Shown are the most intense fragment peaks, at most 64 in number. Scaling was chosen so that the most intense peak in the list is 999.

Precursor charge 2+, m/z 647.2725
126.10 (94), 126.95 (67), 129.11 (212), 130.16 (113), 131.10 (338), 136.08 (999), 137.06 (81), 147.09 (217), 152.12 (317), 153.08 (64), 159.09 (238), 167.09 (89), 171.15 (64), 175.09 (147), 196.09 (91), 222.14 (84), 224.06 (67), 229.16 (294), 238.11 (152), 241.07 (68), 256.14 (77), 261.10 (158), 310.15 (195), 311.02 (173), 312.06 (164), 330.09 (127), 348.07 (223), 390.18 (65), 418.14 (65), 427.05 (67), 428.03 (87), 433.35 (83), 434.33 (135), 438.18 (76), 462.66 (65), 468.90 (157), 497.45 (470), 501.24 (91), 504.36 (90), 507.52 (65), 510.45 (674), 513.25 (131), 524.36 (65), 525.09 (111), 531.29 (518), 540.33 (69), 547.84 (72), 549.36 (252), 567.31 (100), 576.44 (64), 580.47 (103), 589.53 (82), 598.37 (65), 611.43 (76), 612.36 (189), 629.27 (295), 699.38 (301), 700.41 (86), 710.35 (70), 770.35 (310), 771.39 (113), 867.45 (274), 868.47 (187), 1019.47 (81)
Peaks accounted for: 136.08 immonium Y, 131.10 a2+, 770.35 y8+, 699.38 y7+, 867.45 y9+, 159.09 b2+, 147.09 y1+, 129.11 y1-H2O+, 310.15 y2+, 612.36 y6+, 868.47 y9+ iso1, 468.90 y10-H3PO4++, 434.33 y9++, 771.39 y8+ iso1, 700.41 y7+ iso1, 438.18 y4+, 427.05 b4+, 524.36 b5+
Top hit: SATS[+79.9663]PASSSGAYK
ID confidence: toss-up
Alternative assignments: SAT[+79.9663]SPASSSGAYK [toss-up]
Organism: Mus musculus | Neutral mass: 1292.530 Da

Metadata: The origin of the sample is Mus musculus. The spectra were recorded on Orbitrap Fusion Lumos. Fragment m/z values are accurate only to about 0.5.